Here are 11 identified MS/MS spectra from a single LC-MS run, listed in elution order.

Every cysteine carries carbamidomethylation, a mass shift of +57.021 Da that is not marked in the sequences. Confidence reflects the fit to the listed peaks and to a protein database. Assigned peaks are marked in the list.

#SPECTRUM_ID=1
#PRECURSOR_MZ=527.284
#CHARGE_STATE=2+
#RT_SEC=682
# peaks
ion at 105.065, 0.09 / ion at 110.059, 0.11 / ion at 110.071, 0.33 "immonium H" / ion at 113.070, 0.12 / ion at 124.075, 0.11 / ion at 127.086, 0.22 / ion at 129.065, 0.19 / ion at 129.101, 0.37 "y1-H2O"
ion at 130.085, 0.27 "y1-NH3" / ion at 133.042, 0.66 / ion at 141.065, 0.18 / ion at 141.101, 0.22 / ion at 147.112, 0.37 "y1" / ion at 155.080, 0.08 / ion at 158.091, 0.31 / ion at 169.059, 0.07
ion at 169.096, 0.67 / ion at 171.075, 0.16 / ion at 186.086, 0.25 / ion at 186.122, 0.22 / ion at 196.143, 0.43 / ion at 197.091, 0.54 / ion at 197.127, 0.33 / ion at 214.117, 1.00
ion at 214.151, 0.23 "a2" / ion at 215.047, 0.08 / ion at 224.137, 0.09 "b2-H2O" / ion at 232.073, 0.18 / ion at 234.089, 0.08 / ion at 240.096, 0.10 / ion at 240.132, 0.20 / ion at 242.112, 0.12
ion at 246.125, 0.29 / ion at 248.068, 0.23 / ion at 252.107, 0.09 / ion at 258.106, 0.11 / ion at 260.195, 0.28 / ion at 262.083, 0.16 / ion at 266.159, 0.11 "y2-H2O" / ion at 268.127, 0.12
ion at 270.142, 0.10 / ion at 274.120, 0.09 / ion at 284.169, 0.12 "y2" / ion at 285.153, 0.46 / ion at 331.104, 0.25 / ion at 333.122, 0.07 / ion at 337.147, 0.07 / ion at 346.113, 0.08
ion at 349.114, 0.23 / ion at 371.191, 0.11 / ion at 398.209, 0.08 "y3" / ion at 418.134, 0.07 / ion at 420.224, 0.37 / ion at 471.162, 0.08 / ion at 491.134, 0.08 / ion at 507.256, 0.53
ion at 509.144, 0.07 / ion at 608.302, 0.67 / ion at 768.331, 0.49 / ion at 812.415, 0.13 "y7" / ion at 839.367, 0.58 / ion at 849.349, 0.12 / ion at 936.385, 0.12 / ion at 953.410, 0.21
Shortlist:
1. QIATEINHK: probable, 90%

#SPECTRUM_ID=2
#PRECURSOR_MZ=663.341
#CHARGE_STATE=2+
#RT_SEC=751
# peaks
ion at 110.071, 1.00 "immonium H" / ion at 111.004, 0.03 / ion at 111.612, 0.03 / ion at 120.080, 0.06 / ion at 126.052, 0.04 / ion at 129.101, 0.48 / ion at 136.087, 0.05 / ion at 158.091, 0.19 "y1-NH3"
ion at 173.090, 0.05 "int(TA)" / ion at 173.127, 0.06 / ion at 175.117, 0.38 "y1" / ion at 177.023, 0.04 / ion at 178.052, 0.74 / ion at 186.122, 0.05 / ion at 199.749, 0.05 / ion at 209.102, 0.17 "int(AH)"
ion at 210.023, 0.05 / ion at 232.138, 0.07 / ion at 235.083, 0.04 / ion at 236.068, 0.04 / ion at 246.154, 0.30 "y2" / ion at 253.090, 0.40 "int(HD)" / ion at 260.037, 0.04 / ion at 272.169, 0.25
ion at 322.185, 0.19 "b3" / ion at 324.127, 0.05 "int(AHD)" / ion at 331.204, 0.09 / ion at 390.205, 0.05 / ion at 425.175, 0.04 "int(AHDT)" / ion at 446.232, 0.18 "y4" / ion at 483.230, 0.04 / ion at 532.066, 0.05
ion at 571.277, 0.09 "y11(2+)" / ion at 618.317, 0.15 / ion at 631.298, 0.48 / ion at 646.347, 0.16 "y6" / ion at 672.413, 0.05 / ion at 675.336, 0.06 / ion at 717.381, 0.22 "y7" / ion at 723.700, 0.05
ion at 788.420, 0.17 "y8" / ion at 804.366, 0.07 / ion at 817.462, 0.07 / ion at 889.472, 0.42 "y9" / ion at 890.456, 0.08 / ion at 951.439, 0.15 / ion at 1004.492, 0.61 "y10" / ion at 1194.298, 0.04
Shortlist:
1. LAHDTAATVAEAR: confident, 99%

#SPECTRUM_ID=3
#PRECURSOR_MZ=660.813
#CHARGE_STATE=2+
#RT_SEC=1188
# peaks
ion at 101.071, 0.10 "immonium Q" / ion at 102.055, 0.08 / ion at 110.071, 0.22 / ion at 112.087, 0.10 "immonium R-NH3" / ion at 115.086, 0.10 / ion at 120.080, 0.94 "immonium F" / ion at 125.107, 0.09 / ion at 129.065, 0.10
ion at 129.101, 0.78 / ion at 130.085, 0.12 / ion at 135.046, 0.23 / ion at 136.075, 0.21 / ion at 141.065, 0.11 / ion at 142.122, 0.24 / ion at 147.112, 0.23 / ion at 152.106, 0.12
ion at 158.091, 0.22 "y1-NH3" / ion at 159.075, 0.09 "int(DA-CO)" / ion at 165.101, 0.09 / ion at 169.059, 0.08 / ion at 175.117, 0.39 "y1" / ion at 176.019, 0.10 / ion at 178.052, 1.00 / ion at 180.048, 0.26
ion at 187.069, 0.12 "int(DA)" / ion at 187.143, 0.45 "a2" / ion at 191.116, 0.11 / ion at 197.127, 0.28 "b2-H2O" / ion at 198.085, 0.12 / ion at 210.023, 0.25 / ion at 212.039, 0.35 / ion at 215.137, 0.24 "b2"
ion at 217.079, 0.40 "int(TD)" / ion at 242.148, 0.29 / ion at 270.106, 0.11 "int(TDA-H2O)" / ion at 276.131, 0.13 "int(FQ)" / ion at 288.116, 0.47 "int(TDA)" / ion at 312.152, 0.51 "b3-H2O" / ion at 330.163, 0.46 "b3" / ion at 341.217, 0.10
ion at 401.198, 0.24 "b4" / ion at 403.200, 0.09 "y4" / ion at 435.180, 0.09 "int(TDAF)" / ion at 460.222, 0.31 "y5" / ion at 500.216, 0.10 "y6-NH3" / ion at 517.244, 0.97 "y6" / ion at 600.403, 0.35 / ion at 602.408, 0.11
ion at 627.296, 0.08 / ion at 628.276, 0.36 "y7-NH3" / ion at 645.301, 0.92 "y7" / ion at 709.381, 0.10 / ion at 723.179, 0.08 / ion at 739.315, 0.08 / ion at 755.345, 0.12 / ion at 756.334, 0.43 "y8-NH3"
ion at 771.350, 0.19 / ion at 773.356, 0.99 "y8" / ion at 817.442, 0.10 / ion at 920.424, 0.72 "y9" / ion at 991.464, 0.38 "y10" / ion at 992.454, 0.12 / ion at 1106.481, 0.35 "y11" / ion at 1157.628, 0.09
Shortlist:
1. LTDAFQQGGGNGR: confident, 99%

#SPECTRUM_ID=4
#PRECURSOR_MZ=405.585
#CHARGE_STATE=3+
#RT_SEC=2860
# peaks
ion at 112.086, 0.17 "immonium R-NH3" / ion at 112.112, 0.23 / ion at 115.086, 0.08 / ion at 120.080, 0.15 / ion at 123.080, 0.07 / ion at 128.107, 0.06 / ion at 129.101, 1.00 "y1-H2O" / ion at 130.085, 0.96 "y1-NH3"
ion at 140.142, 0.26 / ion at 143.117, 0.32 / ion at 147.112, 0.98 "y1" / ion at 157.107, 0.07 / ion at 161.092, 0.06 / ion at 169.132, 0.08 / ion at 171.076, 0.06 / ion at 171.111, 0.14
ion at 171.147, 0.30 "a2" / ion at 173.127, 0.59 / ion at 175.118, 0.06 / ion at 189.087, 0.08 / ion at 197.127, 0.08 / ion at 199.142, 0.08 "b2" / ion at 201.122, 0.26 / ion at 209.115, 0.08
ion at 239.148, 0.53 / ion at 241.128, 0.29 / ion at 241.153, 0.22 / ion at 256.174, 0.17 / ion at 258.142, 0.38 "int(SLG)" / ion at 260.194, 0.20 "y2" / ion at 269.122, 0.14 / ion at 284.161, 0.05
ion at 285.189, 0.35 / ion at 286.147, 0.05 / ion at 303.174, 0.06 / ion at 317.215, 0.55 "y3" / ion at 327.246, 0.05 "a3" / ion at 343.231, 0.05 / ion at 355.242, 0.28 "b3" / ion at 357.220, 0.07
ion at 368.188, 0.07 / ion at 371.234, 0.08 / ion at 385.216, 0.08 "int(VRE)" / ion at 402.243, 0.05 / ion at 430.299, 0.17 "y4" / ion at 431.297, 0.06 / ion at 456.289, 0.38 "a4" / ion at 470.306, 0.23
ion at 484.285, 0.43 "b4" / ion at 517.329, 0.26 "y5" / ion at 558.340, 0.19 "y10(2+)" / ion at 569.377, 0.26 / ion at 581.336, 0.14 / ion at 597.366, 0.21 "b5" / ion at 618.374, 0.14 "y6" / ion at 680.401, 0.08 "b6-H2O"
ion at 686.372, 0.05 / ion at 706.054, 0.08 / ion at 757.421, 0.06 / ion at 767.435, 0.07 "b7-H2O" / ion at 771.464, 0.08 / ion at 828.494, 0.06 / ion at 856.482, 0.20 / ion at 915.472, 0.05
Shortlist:
1. VVRELTSLGLK: confident, 99%

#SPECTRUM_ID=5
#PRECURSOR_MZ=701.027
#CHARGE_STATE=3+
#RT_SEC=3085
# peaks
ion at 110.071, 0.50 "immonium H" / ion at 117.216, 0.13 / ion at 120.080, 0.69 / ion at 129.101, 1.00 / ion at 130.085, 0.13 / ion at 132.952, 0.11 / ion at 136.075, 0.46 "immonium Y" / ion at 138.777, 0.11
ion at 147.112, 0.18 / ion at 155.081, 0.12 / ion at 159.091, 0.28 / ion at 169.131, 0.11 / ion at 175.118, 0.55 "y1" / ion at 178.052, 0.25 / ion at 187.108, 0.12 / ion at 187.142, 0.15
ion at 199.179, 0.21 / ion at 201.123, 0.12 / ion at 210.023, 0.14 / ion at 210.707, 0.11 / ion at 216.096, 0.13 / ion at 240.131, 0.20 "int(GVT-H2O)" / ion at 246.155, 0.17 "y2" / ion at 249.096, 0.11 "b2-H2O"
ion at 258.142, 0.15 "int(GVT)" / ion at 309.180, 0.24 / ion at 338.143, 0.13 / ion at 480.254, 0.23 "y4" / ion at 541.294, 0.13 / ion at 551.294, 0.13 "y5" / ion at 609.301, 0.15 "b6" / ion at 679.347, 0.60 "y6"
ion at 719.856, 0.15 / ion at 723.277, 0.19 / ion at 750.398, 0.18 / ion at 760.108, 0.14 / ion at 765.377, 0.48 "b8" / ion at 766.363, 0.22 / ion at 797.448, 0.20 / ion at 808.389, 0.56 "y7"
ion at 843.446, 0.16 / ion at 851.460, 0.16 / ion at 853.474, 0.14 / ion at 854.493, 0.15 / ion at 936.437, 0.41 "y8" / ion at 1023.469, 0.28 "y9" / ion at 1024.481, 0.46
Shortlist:
1. EHGVSVVGVTLSQEQAAYAR: confident, 99%

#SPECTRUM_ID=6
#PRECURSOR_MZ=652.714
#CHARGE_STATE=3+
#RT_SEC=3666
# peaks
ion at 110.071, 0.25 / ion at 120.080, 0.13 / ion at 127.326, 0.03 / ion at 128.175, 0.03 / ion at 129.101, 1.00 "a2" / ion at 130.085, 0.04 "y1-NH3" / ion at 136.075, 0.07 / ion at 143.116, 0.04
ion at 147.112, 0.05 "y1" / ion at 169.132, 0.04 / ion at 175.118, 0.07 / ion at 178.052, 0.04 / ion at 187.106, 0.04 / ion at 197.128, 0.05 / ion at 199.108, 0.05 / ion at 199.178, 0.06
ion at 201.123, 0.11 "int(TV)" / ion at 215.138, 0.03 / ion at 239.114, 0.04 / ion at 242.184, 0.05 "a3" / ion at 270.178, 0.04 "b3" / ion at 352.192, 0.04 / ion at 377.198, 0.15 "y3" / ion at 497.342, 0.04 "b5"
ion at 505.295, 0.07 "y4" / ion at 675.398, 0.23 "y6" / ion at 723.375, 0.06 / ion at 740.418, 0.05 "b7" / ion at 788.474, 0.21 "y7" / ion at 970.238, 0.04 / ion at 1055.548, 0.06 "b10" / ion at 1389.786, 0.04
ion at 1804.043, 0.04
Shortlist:
1. GVLKVNETVDIIGIKTEK: probable, 90%

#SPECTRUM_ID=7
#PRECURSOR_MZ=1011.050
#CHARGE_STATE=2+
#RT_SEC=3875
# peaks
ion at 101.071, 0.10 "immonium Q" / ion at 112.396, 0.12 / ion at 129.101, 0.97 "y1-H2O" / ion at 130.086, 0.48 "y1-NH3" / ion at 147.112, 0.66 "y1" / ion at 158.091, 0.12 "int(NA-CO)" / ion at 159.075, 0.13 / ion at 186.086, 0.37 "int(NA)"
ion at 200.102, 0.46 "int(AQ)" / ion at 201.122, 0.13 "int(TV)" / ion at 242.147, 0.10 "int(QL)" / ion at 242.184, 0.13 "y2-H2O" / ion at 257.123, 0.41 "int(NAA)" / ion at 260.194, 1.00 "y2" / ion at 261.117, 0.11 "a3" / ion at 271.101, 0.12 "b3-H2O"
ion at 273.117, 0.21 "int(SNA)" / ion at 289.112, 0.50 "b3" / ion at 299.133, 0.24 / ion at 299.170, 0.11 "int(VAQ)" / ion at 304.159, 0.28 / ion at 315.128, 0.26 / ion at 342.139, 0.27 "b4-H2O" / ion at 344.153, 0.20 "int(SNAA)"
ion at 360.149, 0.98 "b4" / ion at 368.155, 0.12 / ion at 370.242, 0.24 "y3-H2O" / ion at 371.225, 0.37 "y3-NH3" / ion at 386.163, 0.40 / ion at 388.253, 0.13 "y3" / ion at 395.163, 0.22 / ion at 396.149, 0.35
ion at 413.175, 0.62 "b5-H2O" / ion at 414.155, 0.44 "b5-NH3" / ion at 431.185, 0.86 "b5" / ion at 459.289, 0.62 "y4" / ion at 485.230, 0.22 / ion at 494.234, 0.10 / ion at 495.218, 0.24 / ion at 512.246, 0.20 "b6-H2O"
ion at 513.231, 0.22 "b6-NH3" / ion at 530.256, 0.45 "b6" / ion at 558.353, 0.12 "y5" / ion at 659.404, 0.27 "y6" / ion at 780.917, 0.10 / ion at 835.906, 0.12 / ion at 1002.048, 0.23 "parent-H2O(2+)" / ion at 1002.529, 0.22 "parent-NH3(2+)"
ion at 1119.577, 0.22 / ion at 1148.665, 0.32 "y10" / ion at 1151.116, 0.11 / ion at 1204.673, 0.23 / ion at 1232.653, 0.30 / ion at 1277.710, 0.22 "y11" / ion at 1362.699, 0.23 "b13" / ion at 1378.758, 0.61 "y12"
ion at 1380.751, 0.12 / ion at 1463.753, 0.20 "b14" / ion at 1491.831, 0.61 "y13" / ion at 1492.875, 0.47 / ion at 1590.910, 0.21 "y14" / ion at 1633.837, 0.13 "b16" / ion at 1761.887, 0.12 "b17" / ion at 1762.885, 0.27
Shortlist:
1. SSNAAVLTEYRGLTVAQLK: confident, 99%

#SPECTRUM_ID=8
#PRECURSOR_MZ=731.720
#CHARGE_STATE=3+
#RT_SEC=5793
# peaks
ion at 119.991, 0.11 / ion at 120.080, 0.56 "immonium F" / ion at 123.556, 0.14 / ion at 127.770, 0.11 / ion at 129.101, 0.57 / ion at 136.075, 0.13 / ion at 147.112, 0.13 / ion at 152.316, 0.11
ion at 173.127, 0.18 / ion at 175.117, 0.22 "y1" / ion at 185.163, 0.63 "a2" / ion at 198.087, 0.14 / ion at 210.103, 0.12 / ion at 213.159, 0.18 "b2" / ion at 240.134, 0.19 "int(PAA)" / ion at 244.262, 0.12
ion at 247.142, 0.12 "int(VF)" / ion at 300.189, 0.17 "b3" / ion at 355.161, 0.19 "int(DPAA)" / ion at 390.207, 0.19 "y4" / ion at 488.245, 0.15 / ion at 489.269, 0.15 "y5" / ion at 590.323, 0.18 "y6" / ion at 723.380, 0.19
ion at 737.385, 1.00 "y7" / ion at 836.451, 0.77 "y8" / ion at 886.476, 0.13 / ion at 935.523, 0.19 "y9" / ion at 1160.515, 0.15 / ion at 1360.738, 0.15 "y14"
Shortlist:
1. VISFTAVDPAADAVVFTVAGSR: probable, 90%

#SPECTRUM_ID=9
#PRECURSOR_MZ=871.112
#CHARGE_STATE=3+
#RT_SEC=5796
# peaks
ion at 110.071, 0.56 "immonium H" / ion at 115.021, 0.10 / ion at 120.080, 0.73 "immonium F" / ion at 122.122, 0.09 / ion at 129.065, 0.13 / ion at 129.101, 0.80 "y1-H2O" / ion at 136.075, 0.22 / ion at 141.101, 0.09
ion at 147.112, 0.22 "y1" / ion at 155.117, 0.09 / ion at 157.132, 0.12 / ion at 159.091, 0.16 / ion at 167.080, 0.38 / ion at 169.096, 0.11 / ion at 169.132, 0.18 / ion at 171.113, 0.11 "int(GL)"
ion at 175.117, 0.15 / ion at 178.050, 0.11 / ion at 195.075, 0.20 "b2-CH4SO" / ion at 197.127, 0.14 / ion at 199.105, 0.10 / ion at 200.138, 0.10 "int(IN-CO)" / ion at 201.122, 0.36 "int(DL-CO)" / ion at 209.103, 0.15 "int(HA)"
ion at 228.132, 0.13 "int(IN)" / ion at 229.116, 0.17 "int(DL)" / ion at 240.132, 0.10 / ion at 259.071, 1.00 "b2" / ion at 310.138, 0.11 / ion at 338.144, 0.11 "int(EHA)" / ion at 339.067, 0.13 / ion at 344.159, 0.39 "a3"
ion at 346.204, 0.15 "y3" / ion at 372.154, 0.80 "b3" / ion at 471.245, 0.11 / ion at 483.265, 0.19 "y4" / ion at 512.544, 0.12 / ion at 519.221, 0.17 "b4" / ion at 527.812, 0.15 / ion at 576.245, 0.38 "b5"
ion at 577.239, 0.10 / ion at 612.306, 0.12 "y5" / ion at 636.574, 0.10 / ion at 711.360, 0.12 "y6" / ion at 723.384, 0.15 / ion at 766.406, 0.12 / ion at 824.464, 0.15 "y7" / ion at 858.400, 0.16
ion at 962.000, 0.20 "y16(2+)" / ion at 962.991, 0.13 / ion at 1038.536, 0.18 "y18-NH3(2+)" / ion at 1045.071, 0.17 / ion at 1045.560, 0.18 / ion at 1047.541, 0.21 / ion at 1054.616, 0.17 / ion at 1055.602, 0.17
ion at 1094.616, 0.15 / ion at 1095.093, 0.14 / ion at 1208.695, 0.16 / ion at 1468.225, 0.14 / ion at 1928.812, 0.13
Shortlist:
1. [Gln->pyro-Glu]-QM[Oxidation]LFGLINRPDFDLQLVEHAQK: probable, 90%

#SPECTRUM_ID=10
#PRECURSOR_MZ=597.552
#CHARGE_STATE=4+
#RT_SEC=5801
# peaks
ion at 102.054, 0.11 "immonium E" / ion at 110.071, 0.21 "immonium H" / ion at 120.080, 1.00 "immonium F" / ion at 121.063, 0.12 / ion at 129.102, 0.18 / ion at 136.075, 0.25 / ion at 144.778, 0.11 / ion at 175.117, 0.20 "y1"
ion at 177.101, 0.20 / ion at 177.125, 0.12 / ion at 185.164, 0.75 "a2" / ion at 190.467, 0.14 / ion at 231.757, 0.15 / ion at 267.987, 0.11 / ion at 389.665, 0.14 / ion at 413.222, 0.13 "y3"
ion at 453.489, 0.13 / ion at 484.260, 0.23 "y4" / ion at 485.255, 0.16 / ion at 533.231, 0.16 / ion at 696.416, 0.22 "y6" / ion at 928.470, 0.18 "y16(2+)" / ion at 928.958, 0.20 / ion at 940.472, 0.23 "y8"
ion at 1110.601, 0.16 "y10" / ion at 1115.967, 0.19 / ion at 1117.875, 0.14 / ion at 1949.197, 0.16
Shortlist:
1. VLGFDPERSFEVADEVLAHTR: probable, 90%

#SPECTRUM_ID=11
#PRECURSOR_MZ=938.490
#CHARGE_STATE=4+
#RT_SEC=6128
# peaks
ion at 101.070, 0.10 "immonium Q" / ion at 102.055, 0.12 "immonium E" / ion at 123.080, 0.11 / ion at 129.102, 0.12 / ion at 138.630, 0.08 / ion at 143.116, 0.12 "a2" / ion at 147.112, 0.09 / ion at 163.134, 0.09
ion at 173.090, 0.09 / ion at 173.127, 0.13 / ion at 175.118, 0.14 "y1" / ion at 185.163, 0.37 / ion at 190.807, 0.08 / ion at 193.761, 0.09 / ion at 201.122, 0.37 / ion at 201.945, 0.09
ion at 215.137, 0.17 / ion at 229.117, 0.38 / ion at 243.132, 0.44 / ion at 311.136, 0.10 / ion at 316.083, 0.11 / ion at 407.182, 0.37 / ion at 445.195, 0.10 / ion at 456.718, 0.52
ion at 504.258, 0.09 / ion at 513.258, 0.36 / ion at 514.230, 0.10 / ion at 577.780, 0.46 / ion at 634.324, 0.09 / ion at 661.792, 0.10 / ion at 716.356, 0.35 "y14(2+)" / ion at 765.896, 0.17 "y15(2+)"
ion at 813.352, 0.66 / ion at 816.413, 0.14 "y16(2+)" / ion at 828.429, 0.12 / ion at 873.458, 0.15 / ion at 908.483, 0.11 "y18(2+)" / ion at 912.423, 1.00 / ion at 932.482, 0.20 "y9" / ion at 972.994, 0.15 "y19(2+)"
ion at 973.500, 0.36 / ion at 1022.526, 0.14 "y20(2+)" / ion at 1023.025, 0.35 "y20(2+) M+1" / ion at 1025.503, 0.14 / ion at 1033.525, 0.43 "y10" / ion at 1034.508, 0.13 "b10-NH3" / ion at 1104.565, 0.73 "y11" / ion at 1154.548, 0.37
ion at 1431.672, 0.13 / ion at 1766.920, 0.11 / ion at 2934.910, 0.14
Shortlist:
1. IGNRRGDNAPMAVIELVEALTVAQQATGEAEAATKR: probable, 90%

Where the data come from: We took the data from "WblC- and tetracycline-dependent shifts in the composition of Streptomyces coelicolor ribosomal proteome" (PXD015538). Sample origin: Streptomyces coelicolor A3(2). Experimental condition: strain: A3(2); material: 70S ribosome fraction; genotype: wblC deletion mutant; treatment: tetracycline; dose: 0.25 µg/ml; time: 2 h. Proteins were digested with trypsin. Precursors were fragmented using HCD; instrument: Q Exactive.